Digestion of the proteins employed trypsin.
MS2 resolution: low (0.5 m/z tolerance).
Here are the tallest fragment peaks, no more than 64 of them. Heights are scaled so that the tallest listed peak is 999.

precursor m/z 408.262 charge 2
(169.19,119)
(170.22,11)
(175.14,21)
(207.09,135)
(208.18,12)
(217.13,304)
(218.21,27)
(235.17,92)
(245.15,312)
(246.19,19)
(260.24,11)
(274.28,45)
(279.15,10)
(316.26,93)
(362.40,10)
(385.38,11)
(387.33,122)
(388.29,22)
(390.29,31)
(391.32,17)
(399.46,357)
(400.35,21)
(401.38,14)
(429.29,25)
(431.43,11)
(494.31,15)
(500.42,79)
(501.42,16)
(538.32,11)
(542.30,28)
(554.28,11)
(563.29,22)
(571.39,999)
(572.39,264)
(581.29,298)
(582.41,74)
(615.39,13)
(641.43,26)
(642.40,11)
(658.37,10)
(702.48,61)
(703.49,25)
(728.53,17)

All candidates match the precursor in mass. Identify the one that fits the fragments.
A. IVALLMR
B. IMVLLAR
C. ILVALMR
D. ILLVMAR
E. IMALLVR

(E)

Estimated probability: 0.99
Peak identities:
571.39,y5
399.46,precursor-H2O^2
245.15,b2
217.13,a2
572.39,y5+i
387.33,y3
316.26,b3
500.42,y4
702.48,y6
274.28,y2
542.30,b5
641.43,b6
429.29,b4
703.49,y6+i
388.29,y3+i
175.14,y1
501.42,y4+i
642.40,b6+i